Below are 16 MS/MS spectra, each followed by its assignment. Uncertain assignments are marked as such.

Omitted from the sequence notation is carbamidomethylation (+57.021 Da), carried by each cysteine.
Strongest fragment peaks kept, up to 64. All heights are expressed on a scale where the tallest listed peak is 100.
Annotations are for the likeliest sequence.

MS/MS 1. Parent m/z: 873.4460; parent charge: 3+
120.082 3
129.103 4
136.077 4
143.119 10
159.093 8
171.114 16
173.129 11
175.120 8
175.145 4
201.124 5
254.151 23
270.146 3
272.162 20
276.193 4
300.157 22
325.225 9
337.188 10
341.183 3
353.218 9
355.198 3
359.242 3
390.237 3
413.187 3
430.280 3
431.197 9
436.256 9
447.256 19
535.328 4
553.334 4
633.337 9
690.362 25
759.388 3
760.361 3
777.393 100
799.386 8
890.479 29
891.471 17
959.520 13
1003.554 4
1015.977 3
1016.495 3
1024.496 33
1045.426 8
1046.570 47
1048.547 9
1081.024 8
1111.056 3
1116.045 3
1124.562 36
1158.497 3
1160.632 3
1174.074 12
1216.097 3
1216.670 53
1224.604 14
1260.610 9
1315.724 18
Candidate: no peptide assigned

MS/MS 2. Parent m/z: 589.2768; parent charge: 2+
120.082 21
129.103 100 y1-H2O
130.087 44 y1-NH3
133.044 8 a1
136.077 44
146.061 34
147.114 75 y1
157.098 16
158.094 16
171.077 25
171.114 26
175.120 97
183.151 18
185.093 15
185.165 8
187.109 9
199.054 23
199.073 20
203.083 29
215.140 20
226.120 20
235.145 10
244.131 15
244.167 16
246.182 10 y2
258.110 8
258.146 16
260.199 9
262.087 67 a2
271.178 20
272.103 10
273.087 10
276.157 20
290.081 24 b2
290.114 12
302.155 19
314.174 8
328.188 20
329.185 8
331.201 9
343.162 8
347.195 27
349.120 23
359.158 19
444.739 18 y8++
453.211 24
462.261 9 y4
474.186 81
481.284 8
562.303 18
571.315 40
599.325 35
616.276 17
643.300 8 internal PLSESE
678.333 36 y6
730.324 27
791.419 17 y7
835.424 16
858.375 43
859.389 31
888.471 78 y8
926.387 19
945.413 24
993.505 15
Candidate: CEPLSESEVK
ID confidence: 0.90

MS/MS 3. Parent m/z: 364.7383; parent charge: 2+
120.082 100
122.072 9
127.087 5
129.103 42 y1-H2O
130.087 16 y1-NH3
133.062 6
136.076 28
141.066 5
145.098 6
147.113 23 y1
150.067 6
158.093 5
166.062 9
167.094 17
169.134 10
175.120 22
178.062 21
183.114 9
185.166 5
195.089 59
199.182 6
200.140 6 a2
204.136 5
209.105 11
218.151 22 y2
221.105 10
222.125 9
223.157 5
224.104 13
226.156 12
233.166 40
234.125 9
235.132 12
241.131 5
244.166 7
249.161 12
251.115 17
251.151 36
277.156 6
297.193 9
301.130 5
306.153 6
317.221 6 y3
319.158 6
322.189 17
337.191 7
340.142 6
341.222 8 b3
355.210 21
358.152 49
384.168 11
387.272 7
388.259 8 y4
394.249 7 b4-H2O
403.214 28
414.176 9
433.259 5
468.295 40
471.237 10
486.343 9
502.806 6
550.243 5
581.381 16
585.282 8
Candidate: QVIAVAK
ID confidence: 0.50

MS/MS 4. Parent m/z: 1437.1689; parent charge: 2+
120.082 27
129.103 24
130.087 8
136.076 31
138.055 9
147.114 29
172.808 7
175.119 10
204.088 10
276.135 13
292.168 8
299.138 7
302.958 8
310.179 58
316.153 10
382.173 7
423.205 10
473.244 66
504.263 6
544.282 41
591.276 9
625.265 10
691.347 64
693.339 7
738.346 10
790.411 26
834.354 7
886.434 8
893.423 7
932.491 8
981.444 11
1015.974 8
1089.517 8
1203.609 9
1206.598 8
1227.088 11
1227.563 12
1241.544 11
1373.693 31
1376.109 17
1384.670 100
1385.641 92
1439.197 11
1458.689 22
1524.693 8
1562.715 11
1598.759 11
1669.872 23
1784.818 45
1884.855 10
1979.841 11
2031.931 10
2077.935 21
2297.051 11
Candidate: unidentified

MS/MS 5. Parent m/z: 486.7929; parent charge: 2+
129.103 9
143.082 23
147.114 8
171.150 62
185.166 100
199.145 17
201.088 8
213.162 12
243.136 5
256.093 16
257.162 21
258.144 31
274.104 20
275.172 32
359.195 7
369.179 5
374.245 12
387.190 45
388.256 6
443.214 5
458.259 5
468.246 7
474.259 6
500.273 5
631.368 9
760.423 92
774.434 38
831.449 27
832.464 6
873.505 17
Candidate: unassigned

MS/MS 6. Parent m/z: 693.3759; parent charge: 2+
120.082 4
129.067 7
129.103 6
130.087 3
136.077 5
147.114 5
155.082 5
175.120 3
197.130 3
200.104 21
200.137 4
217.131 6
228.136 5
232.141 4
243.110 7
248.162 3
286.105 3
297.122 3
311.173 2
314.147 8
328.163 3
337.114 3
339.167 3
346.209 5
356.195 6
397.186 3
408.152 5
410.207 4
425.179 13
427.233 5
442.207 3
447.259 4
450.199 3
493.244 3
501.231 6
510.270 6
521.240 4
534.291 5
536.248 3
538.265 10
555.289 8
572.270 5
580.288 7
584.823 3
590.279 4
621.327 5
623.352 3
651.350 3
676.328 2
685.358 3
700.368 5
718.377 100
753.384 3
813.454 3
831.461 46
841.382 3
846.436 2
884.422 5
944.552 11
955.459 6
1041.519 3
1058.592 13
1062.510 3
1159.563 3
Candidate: unknown

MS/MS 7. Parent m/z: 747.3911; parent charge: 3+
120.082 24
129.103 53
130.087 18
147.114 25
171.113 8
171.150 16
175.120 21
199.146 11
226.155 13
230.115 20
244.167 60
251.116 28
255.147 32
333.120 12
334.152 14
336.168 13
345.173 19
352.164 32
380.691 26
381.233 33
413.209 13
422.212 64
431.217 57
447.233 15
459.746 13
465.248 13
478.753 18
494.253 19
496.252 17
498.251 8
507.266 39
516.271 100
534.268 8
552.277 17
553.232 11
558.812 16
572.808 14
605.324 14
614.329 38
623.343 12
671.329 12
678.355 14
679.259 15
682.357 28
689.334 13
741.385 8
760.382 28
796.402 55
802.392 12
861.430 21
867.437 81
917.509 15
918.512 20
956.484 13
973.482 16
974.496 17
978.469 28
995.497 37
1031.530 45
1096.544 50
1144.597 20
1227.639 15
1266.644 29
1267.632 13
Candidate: no peptide assigned

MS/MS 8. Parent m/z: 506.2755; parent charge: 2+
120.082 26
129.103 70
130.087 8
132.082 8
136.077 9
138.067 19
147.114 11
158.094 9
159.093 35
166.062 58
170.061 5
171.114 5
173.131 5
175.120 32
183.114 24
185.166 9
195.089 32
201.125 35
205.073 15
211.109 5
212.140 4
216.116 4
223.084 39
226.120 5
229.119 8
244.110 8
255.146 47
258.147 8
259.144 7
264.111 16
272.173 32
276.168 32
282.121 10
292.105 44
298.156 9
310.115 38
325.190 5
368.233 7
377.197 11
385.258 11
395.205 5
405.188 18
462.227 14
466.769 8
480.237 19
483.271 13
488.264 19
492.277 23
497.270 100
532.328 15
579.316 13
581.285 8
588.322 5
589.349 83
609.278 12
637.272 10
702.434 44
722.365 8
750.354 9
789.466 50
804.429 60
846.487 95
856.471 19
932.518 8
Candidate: unknown

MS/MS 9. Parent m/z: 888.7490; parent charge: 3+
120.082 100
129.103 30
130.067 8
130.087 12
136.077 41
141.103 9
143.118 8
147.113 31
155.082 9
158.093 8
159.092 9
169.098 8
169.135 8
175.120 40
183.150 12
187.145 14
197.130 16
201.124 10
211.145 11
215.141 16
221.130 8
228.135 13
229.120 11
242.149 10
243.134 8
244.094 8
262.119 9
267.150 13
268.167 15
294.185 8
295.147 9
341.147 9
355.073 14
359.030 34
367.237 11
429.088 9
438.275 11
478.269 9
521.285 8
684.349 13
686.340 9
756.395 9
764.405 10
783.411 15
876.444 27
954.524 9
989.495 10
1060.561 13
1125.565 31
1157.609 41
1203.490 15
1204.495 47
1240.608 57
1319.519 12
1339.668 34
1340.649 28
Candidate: no confident match

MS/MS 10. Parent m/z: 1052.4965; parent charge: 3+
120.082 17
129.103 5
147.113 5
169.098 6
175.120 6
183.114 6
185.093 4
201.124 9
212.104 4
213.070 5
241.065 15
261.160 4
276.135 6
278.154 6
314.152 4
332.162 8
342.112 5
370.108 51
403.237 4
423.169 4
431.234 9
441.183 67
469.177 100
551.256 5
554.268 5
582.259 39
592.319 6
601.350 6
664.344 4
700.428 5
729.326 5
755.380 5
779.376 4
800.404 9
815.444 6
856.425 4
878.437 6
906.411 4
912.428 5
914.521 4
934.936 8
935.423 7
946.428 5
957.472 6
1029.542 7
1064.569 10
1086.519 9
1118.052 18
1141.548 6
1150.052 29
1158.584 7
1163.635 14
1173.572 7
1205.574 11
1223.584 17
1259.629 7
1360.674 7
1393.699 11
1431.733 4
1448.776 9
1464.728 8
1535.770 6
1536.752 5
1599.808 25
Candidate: unassigned

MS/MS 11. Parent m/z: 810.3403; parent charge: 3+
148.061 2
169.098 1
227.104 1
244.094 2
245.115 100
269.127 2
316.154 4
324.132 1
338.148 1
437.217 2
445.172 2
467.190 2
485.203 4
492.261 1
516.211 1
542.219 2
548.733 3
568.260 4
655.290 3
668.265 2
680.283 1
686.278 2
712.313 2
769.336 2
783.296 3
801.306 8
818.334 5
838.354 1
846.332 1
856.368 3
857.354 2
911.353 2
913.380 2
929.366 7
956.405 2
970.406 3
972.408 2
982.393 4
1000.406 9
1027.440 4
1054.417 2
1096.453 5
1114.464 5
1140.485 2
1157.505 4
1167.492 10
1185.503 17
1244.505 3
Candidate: not identified

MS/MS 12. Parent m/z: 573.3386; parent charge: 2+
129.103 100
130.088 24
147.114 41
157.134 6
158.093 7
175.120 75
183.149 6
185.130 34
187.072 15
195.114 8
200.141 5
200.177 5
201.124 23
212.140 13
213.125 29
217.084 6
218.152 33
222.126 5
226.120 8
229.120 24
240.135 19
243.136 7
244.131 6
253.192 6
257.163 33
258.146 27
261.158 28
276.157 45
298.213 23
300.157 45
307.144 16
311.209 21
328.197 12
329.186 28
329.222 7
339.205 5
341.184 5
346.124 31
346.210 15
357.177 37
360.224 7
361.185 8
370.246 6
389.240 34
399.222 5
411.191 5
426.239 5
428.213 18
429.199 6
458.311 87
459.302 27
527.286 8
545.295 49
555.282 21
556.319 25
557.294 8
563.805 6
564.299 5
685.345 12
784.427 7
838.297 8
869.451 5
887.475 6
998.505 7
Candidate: no peptide assigned

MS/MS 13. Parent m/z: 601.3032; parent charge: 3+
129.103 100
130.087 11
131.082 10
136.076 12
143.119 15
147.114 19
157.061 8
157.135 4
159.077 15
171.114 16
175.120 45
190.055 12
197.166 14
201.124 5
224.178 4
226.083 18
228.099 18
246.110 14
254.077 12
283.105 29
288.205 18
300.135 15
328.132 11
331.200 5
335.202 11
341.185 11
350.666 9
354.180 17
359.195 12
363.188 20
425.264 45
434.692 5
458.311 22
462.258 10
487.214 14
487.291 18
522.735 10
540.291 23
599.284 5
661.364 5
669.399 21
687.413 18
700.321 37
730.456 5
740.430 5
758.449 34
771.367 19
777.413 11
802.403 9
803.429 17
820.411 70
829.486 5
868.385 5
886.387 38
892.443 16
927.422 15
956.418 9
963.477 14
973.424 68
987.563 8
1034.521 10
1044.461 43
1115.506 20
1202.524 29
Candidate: none found

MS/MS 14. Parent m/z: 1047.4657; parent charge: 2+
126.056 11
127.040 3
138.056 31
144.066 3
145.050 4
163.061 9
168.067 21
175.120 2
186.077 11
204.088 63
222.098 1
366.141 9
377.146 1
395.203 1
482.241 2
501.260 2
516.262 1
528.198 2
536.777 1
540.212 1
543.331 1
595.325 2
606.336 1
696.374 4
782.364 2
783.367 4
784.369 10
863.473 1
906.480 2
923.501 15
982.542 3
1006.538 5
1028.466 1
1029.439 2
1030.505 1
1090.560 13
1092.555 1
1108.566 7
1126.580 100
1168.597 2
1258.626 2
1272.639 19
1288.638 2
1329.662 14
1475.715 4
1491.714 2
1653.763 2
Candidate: not identified

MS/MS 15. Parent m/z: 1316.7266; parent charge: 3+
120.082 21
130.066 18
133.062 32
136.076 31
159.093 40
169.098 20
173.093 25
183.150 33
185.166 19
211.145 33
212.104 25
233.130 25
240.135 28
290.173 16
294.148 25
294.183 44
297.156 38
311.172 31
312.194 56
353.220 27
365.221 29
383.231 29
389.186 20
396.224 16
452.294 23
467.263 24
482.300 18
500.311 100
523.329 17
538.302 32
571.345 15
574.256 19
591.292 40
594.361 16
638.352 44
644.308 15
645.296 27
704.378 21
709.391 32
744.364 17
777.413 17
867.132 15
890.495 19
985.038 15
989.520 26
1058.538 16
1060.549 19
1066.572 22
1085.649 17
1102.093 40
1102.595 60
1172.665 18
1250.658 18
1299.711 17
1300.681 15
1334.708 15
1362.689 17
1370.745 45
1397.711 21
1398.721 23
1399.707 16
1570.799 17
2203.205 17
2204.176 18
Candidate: unidentified

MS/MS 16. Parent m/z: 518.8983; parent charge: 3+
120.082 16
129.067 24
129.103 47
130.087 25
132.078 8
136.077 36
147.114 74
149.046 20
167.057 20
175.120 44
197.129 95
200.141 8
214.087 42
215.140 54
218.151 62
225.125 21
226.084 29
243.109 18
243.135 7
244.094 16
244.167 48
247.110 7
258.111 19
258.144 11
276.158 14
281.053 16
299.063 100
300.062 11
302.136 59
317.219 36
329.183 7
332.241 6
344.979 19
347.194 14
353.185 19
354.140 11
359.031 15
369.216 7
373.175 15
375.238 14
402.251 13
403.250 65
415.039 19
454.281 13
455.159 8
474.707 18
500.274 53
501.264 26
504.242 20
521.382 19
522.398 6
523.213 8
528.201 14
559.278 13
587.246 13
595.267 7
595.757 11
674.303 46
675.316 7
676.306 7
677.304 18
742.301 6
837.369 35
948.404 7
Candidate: unknown

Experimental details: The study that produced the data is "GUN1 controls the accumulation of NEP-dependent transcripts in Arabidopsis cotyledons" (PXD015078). Organism: Arabidopsis thaliana. The proteins underwent trypsin digestion. The instrument was Q Exactive.